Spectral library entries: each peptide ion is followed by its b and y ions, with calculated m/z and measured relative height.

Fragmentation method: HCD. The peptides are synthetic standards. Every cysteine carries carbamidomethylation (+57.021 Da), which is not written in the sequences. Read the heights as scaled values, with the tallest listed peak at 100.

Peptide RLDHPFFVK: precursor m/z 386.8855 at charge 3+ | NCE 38
147.113 (22) = y1
246.181 (14) = y2
261.643 (12) = b4^2+
270.192 (6) = b2
310.169 (6) = b5^2+
319.189 (2) = y5^2+
383.703 (4) = b6^2+
385.219 (100) = b3
393.250 (7) = y3
522.278 (85) = b4
540.318 (7) = y4
637.371 (2) = y5
766.399 (2) = b6

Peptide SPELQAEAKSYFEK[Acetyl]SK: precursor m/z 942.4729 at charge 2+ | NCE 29
147.113 (14) = y1
185.092 (31) = b2
234.145 (35) = y2
314.135 (100) = b3
404.250 (46) = y3
427.219 (40) = b4
533.293 (16) = y4
555.277 (40) = b5
626.314 (13) = b6
665.338 (11) = y11^2+
680.361 (12) = y5
729.367 (10) = y12^2+
755.357 (16) = b7
785.909 (36) = y13^2+
826.394 (28) = b8
843.425 (30) = y6
898.957 (16) = y15^2+
930.457 (51) = y7
1058.552 (26) = y8
1129.589 (47) = y9
1258.631 (39) = y10
1329.668 (61) = y11
1457.727 (35) = y12

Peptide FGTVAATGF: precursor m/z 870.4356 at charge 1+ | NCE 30
166.086 (28) = y1
205.097 (20) = b2
223.108 (35) = y2
306.145 (100) = b3
324.155 (43) = y3
395.193 (23) = y4
405.213 (31) = b4
466.230 (16) = y5
476.250 (46) = b5
547.287 (32) = b6

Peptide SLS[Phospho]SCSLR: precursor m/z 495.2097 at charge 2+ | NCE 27
175.119 (27) = y1
201.123 (57) = b2
288.203 (12) = y2
368.122 (6) = b3
375.235 (25) = y3
451.694 (5) = y7^2+
535.266 (34) = y4
622.298 (46) = y5
789.296 (100) = y6

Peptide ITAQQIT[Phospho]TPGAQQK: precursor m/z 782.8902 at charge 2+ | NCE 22
147.113 (8) = y1
215.139 (8) = b2
275.171 (12) = y2
403.230 (12) = y3
414.235 (15) = b4
542.293 (28) = b5
628.341 (100) = y6
640.306 (19) = y11^2+
655.377 (31) = b6
675.824 (39) = y12^2+
726.348 (19) = y13^2+
729.389 (25) = y7
910.403 (48) = y8
937.439 (18) = b8
1023.487 (27) = y9
1151.546 (13) = y10

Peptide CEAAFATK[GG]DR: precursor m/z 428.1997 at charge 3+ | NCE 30
175.119 (35) = y1
266.646 (3) = y3^2+
290.081 (29) = b2
290.146 (51) = y2
317.169 (15) = y4^2+
352.688 (5) = y5^2+
361.118 (64) = b3
426.222 (3) = y6^2+
432.155 (56) = b4
532.284 (70) = y3
579.223 (19) = b5
633.331 (100) = y4
650.260 (3) = b6
704.369 (46) = y5
851.437 (7) = y6

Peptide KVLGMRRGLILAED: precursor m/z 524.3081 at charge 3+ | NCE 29
134.045 (78) = y1
228.171 (4) = b2
263.087 (10) = y2
334.124 (4) = y3
562.858 (8) = b10^2+
615.835 (12) = y11^2+
619.400 (31) = b11^2+
654.918 (100) = b12^2+
672.377 (86) = y12^2+
673.377 (12) = y6
719.440 (96) = b13^2+
721.911 (80) = y13^2+

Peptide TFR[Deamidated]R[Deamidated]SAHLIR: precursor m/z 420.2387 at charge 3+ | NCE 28
175.119 (21) = y1
249.123 (25) = b2
269.677 (28) = y4^2+
288.203 (18) = y2
305.195 (8) = y5^2+
348.711 (60) = y6^2+
401.287 (39) = y3
427.254 (30) = y7^2+
505.796 (4) = y8^2+
538.346 (33) = y4
579.331 (3) = y9^2+
609.383 (21) = y5
696.415 (100) = y6
853.500 (14) = y7

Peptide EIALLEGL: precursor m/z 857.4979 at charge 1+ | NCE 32
132.102 (4) = y1
243.134 (64) = b2
314.171 (100) = b3
318.166 (5) = y3
427.255 (77) = b4
431.250 (8) = y4
540.339 (11) = b5
544.334 (4) = y5
669.382 (4) = b6

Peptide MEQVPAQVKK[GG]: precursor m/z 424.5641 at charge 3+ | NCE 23
261.090 (51) = b2
261.156 (7) = y1
389.149 (42) = b3
389.251 (13) = y2
392.737 (100) = y6^2+
442.272 (28) = y7^2+
488.217 (37) = b4
488.319 (19) = y3
506.301 (8) = y8^2+
570.822 (9) = y9^2+
585.270 (8) = b5
616.378 (15) = y4
656.307 (6) = b6
687.415 (10) = y5
784.468 (69) = y6
883.536 (3) = y7

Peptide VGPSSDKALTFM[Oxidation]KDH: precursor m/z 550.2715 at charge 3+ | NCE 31
156.077 (55) = y1
157.097 (24) = b2
271.104 (10) = y2
347.155 (8) = y5^2+
397.679 (12) = y6^2+
399.199 (8) = y3
454.221 (4) = y7^2+
546.234 (14) = y4
553.787 (8) = y9^2+
611.300 (6) = y10^2+
654.816 (29) = y11^2+
671.336 (2) = b7
693.302 (18) = y5
698.332 (65) = y12^2+
742.373 (4) = b8
746.859 (49) = y13^2+
747.369 (39) = b14^2+
775.369 (100) = y14^2+
794.350 (22) = y6
855.457 (4) = b9
907.434 (6) = y7
978.471 (6) = y8
1106.566 (2) = y9

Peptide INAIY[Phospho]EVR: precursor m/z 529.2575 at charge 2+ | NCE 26
175.119 (5) = y1
228.134 (52) = b2
274.187 (8) = y2
299.171 (32) = b3
380.175 (7) = y5^2+
403.230 (4) = y3
412.255 (2) = b4
415.694 (17) = y6^2+
472.716 (22) = y7^2+
646.260 (78) = y4
759.344 (42) = y5
830.381 (100) = y6
944.424 (41) = y7

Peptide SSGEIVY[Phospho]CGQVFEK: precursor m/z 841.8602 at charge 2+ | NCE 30
147.113 (23) = y1
175.071 (8) = b2
232.093 (6) = b3
276.155 (6) = y2
361.135 (47) = b4
423.224 (19) = y3
474.219 (21) = b5
522.292 (6) = y4
605.254 (9) = y9^2+
707.372 (8) = y6
867.403 (35) = y7
1110.433 (100) = y8
1209.501 (95) = y9
1322.585 (29) = y10